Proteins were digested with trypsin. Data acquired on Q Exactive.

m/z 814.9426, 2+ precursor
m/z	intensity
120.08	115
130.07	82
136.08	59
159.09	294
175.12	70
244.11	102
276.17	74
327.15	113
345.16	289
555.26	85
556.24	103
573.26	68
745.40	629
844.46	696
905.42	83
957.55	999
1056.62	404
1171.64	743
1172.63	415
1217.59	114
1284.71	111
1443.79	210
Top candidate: WGTIDVLVNNAGITR
Posterior probability: 0.98
Elemental formula: C72H117N21O22
Precursor mass error: +1.5 ppm
Matched intensity: 78%
Bonds covered: 9 of 14
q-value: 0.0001
Neutral mass: 1627.871 Da
Fragment ions:
mz,ion
957.55,y9
1171.64,y11
844.46,y8
745.40,y7
1056.62,y10
159.09,imm. W
345.16,b3
327.15,b3-H2O
244.11,b2
555.26,b5-H2O
276.17,y2
175.12,y1
573.26,b5